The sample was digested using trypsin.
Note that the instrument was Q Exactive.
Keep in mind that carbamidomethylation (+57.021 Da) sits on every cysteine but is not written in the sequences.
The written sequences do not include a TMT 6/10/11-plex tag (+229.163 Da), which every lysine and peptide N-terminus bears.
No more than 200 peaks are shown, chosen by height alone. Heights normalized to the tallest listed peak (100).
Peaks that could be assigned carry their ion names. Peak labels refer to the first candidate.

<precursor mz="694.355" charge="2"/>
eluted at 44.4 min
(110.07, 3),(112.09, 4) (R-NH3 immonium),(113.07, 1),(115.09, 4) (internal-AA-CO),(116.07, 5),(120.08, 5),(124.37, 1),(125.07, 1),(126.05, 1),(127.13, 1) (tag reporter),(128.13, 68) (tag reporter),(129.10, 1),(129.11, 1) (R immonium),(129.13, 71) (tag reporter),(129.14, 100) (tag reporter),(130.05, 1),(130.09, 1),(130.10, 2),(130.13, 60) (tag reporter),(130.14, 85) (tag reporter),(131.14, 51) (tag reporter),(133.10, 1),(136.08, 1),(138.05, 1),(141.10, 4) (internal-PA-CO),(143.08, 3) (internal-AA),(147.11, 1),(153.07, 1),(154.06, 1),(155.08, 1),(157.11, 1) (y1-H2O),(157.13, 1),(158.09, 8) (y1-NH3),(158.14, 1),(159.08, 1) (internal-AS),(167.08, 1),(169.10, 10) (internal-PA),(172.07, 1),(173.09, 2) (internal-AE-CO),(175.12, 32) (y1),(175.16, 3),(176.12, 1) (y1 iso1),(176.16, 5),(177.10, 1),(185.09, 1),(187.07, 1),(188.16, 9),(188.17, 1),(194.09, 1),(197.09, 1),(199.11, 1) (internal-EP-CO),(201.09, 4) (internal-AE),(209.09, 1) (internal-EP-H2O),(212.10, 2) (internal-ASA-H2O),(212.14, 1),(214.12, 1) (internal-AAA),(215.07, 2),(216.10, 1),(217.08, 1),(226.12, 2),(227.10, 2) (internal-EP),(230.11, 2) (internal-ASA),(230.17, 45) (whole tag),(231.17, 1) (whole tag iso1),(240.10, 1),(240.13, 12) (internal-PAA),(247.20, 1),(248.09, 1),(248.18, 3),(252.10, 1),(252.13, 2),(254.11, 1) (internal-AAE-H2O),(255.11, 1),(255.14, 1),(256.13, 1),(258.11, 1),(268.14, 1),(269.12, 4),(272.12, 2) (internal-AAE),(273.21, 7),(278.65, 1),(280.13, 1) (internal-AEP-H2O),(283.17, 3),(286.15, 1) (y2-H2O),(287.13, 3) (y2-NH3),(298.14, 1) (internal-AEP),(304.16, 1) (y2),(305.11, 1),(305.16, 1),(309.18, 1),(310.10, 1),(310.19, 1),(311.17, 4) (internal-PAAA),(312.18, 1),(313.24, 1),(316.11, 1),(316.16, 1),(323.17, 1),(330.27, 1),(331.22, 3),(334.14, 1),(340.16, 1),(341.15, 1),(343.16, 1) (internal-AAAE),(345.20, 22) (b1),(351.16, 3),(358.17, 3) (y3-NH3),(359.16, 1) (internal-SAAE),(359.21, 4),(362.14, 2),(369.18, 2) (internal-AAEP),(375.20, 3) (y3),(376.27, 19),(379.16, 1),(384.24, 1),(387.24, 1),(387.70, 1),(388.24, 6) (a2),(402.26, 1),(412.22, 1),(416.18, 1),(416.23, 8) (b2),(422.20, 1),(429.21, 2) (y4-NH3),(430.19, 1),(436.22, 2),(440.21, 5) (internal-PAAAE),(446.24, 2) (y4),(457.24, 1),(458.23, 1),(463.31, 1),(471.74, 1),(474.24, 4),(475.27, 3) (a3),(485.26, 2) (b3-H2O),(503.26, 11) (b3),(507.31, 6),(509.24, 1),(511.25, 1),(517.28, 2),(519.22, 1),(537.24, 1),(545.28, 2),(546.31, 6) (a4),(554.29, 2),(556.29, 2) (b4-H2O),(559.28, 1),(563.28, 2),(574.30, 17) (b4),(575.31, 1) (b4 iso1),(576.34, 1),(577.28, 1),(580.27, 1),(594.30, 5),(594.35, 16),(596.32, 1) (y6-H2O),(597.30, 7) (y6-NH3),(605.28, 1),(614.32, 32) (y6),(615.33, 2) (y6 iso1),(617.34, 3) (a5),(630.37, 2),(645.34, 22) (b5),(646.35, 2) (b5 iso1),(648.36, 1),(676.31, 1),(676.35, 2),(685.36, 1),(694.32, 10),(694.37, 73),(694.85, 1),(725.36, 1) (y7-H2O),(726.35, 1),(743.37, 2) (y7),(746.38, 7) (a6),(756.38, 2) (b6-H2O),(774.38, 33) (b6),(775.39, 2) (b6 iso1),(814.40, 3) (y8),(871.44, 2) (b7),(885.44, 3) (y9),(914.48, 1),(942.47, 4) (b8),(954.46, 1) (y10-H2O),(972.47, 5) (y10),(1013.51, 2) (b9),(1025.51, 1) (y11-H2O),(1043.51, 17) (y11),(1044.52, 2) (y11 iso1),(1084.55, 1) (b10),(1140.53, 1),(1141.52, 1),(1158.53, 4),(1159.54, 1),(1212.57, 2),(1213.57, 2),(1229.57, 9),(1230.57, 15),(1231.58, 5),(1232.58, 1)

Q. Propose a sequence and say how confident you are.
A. DASAAEPAAAER
Certainty: confident, 99%

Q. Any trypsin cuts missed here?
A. Zero missed sites.

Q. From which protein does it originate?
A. Zinc finger HIT domain-containing protein 2 (ZNHIT2, Q9UHR6), residues 168 to 179.

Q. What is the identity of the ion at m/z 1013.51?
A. For m/z 1013.51, the assignment is b9: the first 9 residues (DASAAEPAA), charge 1+.

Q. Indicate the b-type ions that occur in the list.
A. b1, b2, b3, b4, b5, b6, b7, b8, b9 and b10.